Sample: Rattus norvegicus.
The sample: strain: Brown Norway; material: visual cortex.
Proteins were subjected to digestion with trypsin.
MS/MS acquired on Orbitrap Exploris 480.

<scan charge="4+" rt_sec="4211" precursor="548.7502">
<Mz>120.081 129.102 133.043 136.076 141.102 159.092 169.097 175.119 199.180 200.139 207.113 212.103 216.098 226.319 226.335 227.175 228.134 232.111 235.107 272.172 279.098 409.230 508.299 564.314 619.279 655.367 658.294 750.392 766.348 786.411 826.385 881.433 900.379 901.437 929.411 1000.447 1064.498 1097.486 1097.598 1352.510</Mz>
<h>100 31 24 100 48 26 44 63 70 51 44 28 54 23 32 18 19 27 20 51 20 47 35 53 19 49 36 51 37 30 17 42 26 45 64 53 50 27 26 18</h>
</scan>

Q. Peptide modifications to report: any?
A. Reportable modification: yes; carbamidomethylation on C9.

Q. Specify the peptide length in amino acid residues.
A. The peptide is 18 residues long.

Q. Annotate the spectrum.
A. {"y1": 175.119, "y2": 272.172, "y3": 409.230, "y4": 508.299, "y5": 655.367, "y6": 786.411, "y7": 901.437, "y8": 1064.498, "b6": 658.294, "int. SF-CO": 207.113, "int. PN": 212.103, "int. SF": 235.107, "int. YD": 279.098, "Imm-F": 120.081, "Imm-C(cam)": 133.043, "Imm-Y": 136.076}

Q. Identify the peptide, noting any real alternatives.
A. {"ANHSFTPNC[Carbamidomethyl]VYDMFVHPR": 0.99}

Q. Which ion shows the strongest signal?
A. m/z 136.076 is identified as Imm-Y, representing the immonium ion of tyrosine.

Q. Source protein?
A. Histone-lysine N-methyltransferase SETD7 (Setd7, A0A8I6A0F7), residues 296 to 313.

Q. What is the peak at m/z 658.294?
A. The identity of the m/z 658.294 peak is b6: the first 6 residues (ANHSFT), charge 1+.